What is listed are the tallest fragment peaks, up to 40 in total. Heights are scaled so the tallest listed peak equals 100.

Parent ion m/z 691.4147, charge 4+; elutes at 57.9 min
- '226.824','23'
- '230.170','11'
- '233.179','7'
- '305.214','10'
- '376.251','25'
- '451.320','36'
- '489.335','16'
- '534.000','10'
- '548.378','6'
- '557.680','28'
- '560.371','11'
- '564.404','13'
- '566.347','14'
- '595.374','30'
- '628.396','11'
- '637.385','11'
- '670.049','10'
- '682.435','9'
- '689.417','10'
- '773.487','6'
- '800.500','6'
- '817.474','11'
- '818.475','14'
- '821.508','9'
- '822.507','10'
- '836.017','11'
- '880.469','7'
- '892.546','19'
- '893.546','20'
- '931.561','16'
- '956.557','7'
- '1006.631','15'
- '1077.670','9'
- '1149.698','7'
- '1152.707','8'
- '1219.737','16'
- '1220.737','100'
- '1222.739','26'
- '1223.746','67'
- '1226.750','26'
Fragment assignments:
451.320 → y1 +K[+304.2071]
566.347 → y2 +D
637.385 → y3 +A
880.469 → y5 +NE
800.500 → b6²⁺
534.000 → b6³⁺
836.017 → b7²⁺ +A
557.680 → b7³⁺
595.374 → b8³⁺ +L
628.396 → b9³⁺ +V
305.214 → whole tag
Leading candidate: [+304.2071]-K[+304.2071]K[+304.2071]EEATALVNEADK[+304.2071], 0.99
Elemental formula: C97[13C]28H212N22[15N]8O37 | Precursor error: -1.3 ppm | Intensity explained: 25% | Cleavages seen: 7 of 13 | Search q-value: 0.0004 | Species: Bdellovibrio bacteriovorus | Precursor neutral mass: 2761.630 Da | Order not fixed by the main ion series: K1-T6, N10-E11

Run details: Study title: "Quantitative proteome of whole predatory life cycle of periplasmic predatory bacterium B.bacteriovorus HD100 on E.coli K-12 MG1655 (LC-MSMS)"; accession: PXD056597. Taxon: Bdellovibrio bacteriovorus HD100. Conditions of this sample: strain: HD100 and K-12 MG1655; material: cell pellet; genotype: wild type; medium: Ca/HEPES buffer. Peptides were generated by digestion with trypsin. These spectra were measured on Orbitrap Fusion Lumos.